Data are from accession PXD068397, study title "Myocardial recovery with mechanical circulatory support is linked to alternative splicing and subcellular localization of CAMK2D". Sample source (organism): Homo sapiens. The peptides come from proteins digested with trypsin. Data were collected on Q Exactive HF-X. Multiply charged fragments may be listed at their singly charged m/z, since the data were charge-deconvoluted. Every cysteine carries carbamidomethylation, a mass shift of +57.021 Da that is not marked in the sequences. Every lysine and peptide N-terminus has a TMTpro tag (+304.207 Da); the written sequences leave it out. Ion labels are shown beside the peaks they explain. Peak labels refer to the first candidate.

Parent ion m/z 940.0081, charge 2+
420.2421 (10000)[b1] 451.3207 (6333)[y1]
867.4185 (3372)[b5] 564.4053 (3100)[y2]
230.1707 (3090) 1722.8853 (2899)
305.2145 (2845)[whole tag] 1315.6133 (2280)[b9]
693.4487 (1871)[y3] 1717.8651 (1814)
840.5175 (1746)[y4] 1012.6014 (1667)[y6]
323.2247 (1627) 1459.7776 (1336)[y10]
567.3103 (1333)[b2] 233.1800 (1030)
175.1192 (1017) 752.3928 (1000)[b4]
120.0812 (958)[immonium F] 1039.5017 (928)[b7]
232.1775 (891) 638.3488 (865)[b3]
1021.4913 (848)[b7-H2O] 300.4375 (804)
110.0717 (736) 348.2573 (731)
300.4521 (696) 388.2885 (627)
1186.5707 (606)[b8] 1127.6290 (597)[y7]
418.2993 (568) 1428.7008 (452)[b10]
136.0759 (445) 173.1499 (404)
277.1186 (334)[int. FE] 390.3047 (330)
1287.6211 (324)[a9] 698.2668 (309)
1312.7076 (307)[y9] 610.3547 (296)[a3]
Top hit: N[Deamidated]FANDATFEIK (high)
PTMs: deamidation on N1
Chemical formula: C73[13C]14H133N15[15N]4O26
Calculated monoisotopic mass: 1878.0020 Da
Mass error: -0.2 ppm
Protein match: Pyruvate dehydrogenase E1 component subunit alpha, somatic form, mitochondrial (PDHA1, P08559)
Taxon: Homo sapiens
Residues the ladder does not order: A6-T7